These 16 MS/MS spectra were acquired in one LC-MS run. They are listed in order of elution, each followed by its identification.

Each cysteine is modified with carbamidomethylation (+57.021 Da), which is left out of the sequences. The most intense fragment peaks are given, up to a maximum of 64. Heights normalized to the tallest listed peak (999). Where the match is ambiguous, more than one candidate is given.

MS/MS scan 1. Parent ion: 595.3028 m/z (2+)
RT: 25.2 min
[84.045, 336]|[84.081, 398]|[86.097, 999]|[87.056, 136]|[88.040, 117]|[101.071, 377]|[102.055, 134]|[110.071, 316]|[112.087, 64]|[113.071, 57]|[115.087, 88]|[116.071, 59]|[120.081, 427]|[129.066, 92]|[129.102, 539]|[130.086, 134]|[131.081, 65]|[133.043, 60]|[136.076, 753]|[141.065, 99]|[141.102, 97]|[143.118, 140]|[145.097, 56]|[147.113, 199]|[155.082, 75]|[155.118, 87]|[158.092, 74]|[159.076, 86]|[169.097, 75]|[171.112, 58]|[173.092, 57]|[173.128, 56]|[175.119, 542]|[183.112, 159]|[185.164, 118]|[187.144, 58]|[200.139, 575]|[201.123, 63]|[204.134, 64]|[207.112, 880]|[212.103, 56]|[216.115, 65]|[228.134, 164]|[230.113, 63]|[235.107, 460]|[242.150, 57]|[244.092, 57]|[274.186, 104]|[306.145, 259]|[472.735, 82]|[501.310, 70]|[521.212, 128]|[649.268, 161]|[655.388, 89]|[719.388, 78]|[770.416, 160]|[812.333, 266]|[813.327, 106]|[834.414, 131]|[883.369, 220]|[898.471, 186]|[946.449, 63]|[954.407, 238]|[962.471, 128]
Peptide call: NLQDAM(ox)QVVR (very high, 99%)
Mods: oxidation on M6 | Elemental formula: C48H84N16O17S | Calculated monoisotopic mass: 1188.5921 Da
Annotation:
mz,ion
86.097,imm(L/I)
200.139,a2
175.119,y1
101.071,imm(Q)
84.045,imm(Q-NH3)
898.471,y8-CH4SO
228.134,b2
770.416,y7-CH4SO
87.056,a1
834.414,y7
962.471,y8
88.040,imm(D)
274.186,y2
655.388,y6-CH4SO
472.735,y8-H2O++
719.388,y6
158.092,y1-NH3
501.310,y4
112.087,imm(R-NH3)

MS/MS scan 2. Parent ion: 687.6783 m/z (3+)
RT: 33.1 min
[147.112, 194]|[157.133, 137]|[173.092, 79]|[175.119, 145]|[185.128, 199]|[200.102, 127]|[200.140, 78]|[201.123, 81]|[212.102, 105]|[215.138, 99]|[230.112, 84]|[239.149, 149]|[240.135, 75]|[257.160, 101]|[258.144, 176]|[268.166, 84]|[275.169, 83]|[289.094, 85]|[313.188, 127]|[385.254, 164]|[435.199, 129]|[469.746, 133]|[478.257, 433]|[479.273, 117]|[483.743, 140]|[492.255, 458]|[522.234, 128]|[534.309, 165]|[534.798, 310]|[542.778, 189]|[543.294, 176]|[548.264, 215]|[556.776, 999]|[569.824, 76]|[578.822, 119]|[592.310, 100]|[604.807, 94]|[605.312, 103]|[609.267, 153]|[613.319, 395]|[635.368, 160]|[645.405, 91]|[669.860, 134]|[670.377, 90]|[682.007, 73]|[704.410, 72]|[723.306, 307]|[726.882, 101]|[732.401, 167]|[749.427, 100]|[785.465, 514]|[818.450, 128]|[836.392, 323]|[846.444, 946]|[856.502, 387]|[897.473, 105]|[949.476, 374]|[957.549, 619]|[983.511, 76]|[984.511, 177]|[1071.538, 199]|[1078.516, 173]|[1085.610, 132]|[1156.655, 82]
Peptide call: VRLESFNHELLNSSCQK (very high, 99%)
Mods: only the fixed ones | Elemental formula: C87H141N27O29S | Calculated monoisotopic mass: 2060.0109 Da
Annotation:
mz,ion
556.776,b9++
846.444,b7
492.255,b8++
613.319,b10++
949.476,y8
836.392,y7
723.306,y6
548.264,b9-NH3++
147.112,y1
258.144,y2-NH3
1078.516,y9
732.401,b6
609.267,y5
239.149,b2-NH3
483.743,b8-NH3++
669.860,b11++
435.199,y3
818.450,a7
522.234,y4
605.312,b10-NH3++ iso1
726.882,b12++
257.160,y2-H2O
604.807,b10-NH3++
289.094,internal-CQ
275.169,y2
983.511,b8
682.007,prec-NH3+++
704.410,a6

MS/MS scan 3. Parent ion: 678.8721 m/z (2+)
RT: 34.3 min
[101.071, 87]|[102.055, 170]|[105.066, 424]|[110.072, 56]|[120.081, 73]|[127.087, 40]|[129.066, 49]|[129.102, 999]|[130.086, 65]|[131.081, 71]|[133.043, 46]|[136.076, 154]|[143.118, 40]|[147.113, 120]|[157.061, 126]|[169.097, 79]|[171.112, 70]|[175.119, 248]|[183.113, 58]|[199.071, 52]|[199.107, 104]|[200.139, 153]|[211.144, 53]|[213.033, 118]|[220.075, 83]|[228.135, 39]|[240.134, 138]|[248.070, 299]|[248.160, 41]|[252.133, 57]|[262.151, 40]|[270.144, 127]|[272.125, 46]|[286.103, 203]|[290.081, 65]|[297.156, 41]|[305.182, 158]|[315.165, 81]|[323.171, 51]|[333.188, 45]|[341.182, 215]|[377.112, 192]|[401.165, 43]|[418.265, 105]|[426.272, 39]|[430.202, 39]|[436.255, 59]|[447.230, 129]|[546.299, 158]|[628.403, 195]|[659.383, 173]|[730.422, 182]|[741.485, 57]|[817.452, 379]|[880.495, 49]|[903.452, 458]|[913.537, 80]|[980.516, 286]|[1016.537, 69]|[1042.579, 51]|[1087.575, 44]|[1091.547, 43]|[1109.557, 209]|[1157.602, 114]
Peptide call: AKDEGDLPLIGTK (very high, 99%)
Mods: none | Elemental formula: C59H101N15O21 | Calculated monoisotopic mass: 1355.7296 Da
Annotation:
mz,ion
129.102,y1-H2O
628.403,y6
102.055,imm(E)
305.182,y3
200.139,b2
147.113,y1
1157.602,y11
418.265,y4
315.165,b3
913.537,y9
130.086,y1-NH3
183.113,b2-NH3
741.485,y7
1042.579,y10
297.156,b3-H2O
248.160,y2
Probably co-isolated: SCEYSALVNASR/2 at m/z 678.82, with y1 175.119, b2 248.070, y2 262.151, y3 333.188, b3 377.112, y4 447.230, y5 546.299, y6 659.383, y7 730.422, y8 817.452, y9 980.516, y10 1109.557

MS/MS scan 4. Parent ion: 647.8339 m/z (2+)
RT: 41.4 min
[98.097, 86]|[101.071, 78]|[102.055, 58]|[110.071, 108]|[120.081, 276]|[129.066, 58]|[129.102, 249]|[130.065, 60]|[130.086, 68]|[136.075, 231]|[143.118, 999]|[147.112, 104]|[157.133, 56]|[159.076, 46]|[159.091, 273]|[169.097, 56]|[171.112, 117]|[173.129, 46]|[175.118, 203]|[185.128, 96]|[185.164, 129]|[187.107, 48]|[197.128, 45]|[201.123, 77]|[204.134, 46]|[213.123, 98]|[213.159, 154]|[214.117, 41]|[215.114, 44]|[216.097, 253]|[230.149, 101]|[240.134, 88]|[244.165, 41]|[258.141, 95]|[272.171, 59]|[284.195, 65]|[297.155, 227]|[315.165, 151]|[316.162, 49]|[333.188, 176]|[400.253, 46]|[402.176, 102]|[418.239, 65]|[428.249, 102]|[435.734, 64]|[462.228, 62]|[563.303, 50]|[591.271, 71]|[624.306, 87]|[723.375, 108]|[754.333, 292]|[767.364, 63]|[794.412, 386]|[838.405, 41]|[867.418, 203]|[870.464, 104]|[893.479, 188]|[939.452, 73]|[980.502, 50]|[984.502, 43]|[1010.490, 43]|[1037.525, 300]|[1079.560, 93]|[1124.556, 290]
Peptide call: TNWVAVQYASR (very high, 99%)
Mods: none | Elemental formula: C58H87N17O17 | Calculated monoisotopic mass: 1293.6466 Da
Annotation:
mz,ion
794.412,y7
159.091,imm(W)
216.097,b2
136.075,imm(Y)
175.118,y1
893.479,y8
333.188,y3
723.375,y6
402.176,b3
1079.560,y9
624.306,y5
101.071,imm(Q)
316.162,y3-NH3

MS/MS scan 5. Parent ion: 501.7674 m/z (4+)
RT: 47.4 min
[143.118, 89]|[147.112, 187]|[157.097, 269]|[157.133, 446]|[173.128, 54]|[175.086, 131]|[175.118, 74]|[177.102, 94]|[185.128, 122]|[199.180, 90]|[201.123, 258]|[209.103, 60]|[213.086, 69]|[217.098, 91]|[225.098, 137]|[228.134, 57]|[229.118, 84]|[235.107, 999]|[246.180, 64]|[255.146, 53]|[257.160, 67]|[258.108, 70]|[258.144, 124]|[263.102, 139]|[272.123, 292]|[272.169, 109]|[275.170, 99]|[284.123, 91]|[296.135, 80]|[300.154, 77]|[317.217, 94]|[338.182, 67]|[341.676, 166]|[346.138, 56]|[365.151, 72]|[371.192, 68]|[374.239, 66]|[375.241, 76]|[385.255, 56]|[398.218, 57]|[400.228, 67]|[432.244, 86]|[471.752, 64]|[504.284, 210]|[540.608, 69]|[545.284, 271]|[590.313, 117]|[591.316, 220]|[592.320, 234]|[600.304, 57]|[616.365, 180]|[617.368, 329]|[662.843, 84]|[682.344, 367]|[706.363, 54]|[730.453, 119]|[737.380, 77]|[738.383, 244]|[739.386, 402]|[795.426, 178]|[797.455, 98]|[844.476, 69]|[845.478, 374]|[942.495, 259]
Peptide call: ALISHASPDAVFLHCLPR (very high, 99%)
Mods: only the fixed ones | Elemental formula: C90H142N26O24S | Calculated monoisotopic mass: 2003.0411 Da
Annotation:
mz,ion
157.133,a2
682.344,y5
545.284,y4
942.495,y7
795.426,y6
341.676,y5++
185.128,b2
272.169,y2
284.123,internal-PDA
662.843,y11++
296.135,internal-SHA
175.118,y1
540.608,b15+++
338.182,internal-ISH
471.752,y7++
398.218,y6++
385.255,y3
706.363,y12++
255.146,y2-NH3

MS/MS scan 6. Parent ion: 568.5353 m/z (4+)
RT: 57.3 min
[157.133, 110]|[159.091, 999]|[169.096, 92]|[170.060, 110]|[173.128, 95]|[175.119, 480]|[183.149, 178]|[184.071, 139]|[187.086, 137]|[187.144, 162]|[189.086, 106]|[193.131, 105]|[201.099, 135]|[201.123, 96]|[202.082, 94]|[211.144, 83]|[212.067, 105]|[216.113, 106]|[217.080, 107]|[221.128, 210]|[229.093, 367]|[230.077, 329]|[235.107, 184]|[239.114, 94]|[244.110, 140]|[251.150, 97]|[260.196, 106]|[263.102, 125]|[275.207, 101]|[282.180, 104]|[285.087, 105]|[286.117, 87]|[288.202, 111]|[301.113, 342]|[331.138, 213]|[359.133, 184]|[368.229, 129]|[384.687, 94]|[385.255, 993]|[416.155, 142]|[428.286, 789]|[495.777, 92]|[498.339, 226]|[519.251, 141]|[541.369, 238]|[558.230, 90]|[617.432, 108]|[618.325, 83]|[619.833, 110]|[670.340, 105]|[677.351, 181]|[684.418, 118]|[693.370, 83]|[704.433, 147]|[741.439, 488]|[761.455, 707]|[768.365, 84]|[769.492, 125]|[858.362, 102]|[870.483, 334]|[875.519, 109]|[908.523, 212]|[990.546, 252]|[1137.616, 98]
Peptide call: FPIHTGFDQDDKEGWLPLR (high, 90%)
Mods: none | Elemental formula: C105H151N27O30 | Calculated monoisotopic mass: 2270.1120 Da
Annotation:
mz,ion
159.091,imm(W)
385.255,y3
741.439,y6
175.119,y1
870.483,y7
498.339,y4
368.229,y3-NH3
684.418,y5
288.202,y2
670.340,y11-NH3++
193.131,y3++

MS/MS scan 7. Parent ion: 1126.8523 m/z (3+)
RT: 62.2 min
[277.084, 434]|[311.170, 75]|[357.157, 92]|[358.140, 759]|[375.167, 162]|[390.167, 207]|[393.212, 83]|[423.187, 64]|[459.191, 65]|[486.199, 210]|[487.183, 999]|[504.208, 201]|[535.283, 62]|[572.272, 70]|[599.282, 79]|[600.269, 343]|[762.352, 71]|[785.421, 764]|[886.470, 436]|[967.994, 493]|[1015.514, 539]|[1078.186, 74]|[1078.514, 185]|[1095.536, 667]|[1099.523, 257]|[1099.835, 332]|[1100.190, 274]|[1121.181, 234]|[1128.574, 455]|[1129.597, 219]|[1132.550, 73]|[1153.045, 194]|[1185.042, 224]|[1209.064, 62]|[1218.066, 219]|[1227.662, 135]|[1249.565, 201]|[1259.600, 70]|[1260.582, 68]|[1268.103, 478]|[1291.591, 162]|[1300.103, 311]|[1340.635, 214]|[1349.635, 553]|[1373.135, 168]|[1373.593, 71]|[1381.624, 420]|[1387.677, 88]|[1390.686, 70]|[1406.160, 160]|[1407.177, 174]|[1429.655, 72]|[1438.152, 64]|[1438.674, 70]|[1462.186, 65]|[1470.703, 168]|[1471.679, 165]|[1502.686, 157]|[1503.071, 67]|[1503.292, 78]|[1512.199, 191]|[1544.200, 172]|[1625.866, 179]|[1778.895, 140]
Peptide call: QVM(ox)ELYTEDGM(ox)DRPFFCVIETPGSGNVVR (high, 90%)
Mods: oxidation on M3 and oxidation on M11 | Elemental formula: C145H224N38O49S3 | Calculated monoisotopic mass: 3377.5366 Da
Annotation:
mz,ion
487.183,b4-NH3
785.421,y8
358.140,b3-NH3
1015.514,y10
967.994,y17++
886.470,y9
277.084,internal-M(ox)E
1381.624,y24++
600.269,b5-NH3
1300.103,y23++
1121.181,prec-NH3+++
1185.042,y21++
486.199,b4-H2O
390.167,internal-M(ox)EL
504.208,b4
1249.565,y22++
1153.045,y21-CH4SO++
1291.591,y23-NH3++
375.167,b3
1406.160,y25-CH4SO++
1502.686,y26++
1778.895,y16
1227.662,y12
357.157,b3-H2O
1387.677,y13
393.212,y8++
599.282,b5-H2O
311.170,b3-CH4SO
1429.655,y25-NH3++
762.352,b6-H2O
1438.152,y25++

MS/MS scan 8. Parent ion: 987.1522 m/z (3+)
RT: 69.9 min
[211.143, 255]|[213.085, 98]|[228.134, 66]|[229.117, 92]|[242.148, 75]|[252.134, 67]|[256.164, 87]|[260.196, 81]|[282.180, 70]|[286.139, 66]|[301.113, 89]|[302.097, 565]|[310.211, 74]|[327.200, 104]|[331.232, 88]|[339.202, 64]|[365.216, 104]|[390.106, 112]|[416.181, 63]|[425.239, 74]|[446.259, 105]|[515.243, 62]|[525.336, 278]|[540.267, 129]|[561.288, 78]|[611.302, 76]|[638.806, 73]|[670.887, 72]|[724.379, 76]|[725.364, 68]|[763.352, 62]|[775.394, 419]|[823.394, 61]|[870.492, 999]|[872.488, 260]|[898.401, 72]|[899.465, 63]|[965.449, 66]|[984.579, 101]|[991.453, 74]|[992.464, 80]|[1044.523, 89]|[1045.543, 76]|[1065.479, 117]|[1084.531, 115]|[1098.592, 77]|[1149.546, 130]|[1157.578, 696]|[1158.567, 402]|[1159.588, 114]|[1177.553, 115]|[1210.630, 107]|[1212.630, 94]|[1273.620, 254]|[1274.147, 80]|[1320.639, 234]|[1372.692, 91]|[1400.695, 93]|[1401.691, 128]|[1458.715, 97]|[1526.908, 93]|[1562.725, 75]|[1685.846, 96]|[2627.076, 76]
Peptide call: GEDLGASYDRIPLAECNDIPLVDDALK (high, 90%)
Mods: only the fixed ones | Elemental formula: C127H203N33O46S | Calculated monoisotopic mass: 2958.4281 Da
Annotation:
mz,ion
870.492,y8
302.097,b3
1149.546,a11
540.267,internal-PLVDD
1177.553,b11
390.106,internal-CND
446.259,y4
1458.715,b14
1685.846,y15
1212.630,y11
1372.692,y12
331.232,y3
260.196,y2
561.288,y5
1098.592,y10
611.302,internal-PLVDDA
242.148,internal-LGA
310.211,internal-PLV
425.239,internal-PLVD
282.180,internal-PLA
286.139,internal-DLG

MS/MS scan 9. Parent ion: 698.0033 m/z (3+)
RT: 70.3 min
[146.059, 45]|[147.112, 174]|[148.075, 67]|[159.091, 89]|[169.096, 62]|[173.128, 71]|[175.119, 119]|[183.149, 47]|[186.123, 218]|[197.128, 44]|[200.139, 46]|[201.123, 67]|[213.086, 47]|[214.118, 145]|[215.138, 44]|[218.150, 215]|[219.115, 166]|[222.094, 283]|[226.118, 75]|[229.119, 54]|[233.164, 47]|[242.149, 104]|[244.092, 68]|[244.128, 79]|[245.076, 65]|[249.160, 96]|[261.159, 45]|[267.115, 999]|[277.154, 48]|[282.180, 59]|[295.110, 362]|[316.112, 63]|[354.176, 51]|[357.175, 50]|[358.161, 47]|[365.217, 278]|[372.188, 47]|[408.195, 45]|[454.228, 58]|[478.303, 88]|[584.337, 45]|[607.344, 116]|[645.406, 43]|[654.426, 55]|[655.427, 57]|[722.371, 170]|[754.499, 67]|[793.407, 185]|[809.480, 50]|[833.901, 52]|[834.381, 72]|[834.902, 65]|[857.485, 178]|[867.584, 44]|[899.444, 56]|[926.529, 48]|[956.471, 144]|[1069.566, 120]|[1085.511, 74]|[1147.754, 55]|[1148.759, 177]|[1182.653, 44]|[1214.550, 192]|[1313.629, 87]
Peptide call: MYIQDKVEEYADEIFAK (very high, 99%)
Mods: none | Elemental formula: C95H142N20O31S | Calculated monoisotopic mass: 2090.9871 Da
Annotation:
mz,ion
267.115,a2
295.110,b2
365.217,y3
218.150,y2
1214.550,y10
793.407,y7
147.112,y1
722.371,y6
956.471,y8
607.344,y5
242.149,internal-IQ
249.160,internal-YI-CO
478.303,y4
1313.629,y11
244.128,internal-DK
1085.511,y9
244.092,internal-QD
201.123,y2-NH3
245.076,internal-DE
316.112,internal-ADE
899.444,y15++
229.119,internal-VE
833.901,y14-H2O++
357.175,internal-IQD
277.154,internal-YI
372.188,internal-QDK
233.164,internal-IF-CO
358.161,internal-VEE
200.139,y2-H2O
261.159,internal-IF
408.195,b3

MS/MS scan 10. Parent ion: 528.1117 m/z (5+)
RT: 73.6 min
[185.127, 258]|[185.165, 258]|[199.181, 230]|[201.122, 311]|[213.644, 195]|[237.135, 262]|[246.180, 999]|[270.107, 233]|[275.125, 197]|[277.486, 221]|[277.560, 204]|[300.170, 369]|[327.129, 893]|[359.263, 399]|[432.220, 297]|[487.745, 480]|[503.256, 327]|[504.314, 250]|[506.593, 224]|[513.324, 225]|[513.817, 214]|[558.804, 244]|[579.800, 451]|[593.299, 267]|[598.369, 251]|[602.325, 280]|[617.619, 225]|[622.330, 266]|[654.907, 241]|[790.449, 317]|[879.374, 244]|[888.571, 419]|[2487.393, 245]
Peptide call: IGPGDFLVHHAIALGLHTTTLILVK (high, 90%)
Mods: none | Elemental formula: C124H202N32O31 | Calculated monoisotopic mass: 2635.5214 Da
Annotation:
mz,ion
246.180,y2
327.129,internal-GPGD
888.571,y8
359.263,y3
790.449,y22+++
598.369,y11++
504.314,y9-H2O++
654.907,y12++
270.107,internal-PGD
513.324,y9++

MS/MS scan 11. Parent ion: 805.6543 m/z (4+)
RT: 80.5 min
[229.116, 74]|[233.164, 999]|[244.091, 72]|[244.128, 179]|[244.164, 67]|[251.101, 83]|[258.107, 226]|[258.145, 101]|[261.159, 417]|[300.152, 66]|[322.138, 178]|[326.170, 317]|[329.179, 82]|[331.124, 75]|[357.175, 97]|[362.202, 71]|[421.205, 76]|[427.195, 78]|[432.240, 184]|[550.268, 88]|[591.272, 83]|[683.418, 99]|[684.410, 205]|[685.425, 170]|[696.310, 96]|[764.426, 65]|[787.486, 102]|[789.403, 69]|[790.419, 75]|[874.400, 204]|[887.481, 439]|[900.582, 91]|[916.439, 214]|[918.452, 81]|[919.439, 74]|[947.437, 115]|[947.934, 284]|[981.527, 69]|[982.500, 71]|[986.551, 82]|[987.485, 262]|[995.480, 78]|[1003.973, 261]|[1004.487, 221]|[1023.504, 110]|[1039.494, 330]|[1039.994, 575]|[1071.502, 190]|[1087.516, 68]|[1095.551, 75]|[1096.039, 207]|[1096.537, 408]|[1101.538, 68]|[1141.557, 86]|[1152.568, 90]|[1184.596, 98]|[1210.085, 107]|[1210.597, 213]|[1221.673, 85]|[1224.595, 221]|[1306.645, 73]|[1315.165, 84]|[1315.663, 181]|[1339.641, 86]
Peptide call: FLAGSDPIDILAIGSCHIDKTIADFEGSEK (high, 90%)
Mods: only the fixed ones | Elemental formula: C142H223N35O48S | Calculated monoisotopic mass: 3218.5805 Da
Annotation:
mz,ion
233.164,a2
1039.994,y19++ iso1
261.159,b2
1096.537,y10
1039.494,y19++
326.170,internal-DPI
1003.973,y18++
1224.595,y11
916.439,b9
1210.597,y22++ iso1
1096.039,y20++
1315.663,y24++ iso1
947.437,y17++
1210.085,y22++
258.145,y2-H2O
696.310,y6
1152.568,y21++
1339.641,y12
1315.165,y24++
591.272,b6
329.179,internal-LAGS
995.480,y9
331.124,internal-AGSD
1306.645,y24-NH3++
1087.516,y20-NH3++
300.152,internal-IAD

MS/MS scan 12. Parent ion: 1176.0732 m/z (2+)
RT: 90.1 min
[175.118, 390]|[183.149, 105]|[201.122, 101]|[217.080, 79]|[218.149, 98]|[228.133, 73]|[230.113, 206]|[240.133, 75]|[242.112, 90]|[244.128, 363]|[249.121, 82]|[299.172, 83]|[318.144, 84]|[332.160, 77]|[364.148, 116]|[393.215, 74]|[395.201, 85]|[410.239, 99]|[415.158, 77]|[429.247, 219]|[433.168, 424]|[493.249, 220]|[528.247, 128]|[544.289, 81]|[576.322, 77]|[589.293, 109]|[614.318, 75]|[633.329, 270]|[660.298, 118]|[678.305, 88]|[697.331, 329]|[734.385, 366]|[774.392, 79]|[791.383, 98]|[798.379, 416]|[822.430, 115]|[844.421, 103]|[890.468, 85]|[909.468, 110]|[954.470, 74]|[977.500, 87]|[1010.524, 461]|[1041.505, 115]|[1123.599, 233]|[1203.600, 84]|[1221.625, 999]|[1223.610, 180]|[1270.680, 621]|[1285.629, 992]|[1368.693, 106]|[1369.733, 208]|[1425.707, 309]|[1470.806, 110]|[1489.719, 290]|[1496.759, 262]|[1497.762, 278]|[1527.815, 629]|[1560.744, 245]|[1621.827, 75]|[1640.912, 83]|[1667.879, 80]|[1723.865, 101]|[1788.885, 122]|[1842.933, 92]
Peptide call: DTFSLGGLAGFPFSGVTGFGAM(ox)AK (very high, 99%)
Mods: oxidation on M22 | Elemental formula: C108H159N25O32S | Calculated monoisotopic mass: 2350.1304 Da
Annotation:
mz,ion
1221.625,y13-CH4SO
1285.629,y13
433.168,b4-H2O
798.379,y8
734.385,y8-CH4SO
244.128,internal-SGV
697.331,y7
1425.707,y15-CH4SO
1489.719,y15
633.329,y7-CH4SO
1560.744,y16
493.249,y5
429.247,y5-CH4SO
660.298,b7-H2O
364.148,b3
1041.505,y11
589.293,internal-PFSGVT
1368.693,y14-CH4SO
844.421,b9-H2O
1723.865,y19-CH4SO
201.122,y2-NH3
791.383,b8
218.149,y2
678.305,b7
977.500,y11-CH4SO
890.468,y10-CH4SO
299.172,internal-GGLA
217.080,b2
332.160,internal-PFS
954.470,y10
228.133,internal-LGG

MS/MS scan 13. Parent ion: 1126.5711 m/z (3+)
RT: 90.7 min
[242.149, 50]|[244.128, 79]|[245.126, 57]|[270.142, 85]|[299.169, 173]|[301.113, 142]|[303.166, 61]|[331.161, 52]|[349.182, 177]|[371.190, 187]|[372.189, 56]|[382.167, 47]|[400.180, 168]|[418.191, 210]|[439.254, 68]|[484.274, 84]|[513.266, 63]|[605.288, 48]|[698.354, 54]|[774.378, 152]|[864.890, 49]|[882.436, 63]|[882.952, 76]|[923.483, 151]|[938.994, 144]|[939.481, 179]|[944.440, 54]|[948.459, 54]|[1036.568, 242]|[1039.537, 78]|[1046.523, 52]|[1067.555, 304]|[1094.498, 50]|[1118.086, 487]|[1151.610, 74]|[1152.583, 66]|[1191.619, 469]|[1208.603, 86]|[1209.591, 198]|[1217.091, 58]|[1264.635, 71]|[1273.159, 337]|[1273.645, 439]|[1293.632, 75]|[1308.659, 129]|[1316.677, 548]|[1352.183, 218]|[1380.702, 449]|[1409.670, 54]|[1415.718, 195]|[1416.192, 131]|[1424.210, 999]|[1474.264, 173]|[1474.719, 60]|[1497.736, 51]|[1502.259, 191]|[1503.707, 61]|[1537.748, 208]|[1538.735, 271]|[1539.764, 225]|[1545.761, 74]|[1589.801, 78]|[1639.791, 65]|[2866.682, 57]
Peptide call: ISSSGVSGASYFTGSIINQVRDDLGAYLAVSSR (high, 90%)
Mods: none | Elemental formula: C146H233N41O51 | Calculated monoisotopic mass: 3376.6899 Da
Annotation:
mz,ion
1424.210,y27++
1316.677,y24++
1118.086,y21++
1191.619,y22++
1380.702,y26++
1273.159,y23++
1067.555,y20++
1036.568,y10
1352.183,y25++
1415.718,y27-NH3++
1502.259,y29++
349.182,y3
923.483,y9
938.994,y17++
270.142,b3-H2O
244.128,internal-SGV
1151.610,y11
1545.761,y30++
1264.635,y23-NH3++
513.266,b6-H2O
245.126,y2-NH3
331.161,internal-SSGV
242.149,internal-LGA

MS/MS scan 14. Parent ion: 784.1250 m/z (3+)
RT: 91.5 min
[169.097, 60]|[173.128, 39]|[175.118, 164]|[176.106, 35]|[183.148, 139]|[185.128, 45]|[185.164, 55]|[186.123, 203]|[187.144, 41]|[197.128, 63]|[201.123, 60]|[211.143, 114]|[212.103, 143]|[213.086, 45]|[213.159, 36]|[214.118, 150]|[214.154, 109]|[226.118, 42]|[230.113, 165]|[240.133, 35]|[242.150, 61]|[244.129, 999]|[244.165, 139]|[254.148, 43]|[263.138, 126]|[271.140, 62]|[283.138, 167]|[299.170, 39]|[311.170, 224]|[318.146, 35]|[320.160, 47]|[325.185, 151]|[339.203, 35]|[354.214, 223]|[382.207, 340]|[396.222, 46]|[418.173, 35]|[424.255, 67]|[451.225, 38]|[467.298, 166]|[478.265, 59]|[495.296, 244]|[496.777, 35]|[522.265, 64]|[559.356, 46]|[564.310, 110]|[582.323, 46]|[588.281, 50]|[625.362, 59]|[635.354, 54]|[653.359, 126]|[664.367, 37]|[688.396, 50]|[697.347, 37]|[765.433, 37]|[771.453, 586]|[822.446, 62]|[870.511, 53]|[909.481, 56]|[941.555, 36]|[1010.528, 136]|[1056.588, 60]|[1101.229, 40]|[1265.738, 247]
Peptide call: NVSASISTLVLPLNAVPLILCR (high, 90%)
Mods: only the fixed ones | Elemental formula: C105H184N28O30S | Calculated monoisotopic mass: 2349.3454 Da
Annotation:
mz,ion
771.453,y6
382.207,internal-NAVP
1265.738,y11
186.123,a2
283.138,b3-H2O
175.118,y1
325.185,internal-PLN
214.118,b2
396.222,internal-PLNA
299.170,internal-LNA
941.555,y8

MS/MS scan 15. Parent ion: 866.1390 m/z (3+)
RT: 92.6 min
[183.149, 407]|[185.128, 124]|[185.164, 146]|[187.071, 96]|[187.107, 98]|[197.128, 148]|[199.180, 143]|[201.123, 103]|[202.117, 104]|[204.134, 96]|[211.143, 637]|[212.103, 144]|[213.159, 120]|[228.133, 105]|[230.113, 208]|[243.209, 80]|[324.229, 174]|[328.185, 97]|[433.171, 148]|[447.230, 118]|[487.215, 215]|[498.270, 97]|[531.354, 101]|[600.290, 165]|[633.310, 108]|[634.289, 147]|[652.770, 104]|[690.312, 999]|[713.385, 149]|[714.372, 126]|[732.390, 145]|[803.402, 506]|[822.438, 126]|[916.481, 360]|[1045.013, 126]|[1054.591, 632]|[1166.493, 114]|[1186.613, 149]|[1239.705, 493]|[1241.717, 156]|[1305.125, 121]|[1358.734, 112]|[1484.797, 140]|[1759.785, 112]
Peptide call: VLDVAAYVNPDSIPLILLGGESANR (high, 90%)
Mods: none | Elemental formula: C116H190N30O37 | Calculated monoisotopic mass: 2595.3908 Da
Annotation:
mz,ion
690.312,y7
803.402,y8
1239.705,y12
916.481,y9
324.229,internal-IPL
185.164,a2
732.390,b7
714.372,b7-H2O
213.159,b2
447.230,y4
228.133,internal-LGG
328.185,b3

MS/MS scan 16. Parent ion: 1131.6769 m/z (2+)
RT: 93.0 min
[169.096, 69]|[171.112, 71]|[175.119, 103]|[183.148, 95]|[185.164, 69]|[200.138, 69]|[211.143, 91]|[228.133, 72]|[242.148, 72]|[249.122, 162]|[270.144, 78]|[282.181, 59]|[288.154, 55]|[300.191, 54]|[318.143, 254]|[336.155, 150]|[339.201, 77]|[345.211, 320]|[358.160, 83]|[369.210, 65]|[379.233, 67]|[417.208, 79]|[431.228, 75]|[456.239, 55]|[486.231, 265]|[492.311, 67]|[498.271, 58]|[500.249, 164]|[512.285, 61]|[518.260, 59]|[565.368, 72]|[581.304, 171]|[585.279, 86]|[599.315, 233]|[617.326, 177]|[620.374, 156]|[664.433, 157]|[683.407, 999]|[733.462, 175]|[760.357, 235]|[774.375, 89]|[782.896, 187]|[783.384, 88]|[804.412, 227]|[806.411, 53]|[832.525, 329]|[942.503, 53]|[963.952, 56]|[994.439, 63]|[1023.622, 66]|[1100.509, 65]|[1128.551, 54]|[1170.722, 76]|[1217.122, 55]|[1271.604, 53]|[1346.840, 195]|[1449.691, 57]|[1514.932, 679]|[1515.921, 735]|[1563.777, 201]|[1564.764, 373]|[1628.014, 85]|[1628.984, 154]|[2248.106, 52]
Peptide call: TFSLSVLPAPLIGALVPGALPTK (high, 90%)
Mods: none | Elemental formula: C108H180N24O28 | Calculated monoisotopic mass: 2261.3399 Da
Annotation:
mz,ion
683.407,y7
1514.932,y16
345.211,y3
318.143,b3-H2O
1346.840,y14
617.326,b6-H2O
249.122,b2
336.155,b3
1628.014,y17
270.144,internal-SLS-H2O
339.201,internal-PGAL
431.228,b4-H2O
565.368,internal-PLIGAL
242.148,internal-IGA
379.233,internal-LPAP
1023.622,y11
282.181,internal-LPA
518.260,b5-H2O
288.154,internal-SLS
300.191,internal-LSV

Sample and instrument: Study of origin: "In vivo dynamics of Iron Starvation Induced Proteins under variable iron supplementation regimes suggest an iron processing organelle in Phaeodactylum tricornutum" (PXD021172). Organism(s): Phaeodactylum tricornutum. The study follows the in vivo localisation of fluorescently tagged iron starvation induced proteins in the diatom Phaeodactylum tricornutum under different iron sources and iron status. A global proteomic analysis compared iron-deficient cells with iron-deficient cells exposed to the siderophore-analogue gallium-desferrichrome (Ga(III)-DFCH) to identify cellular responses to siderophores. Sample conditions: material: cells. Digestion of the proteins employed trypsin. Spectrometer: Q Exactive Plus.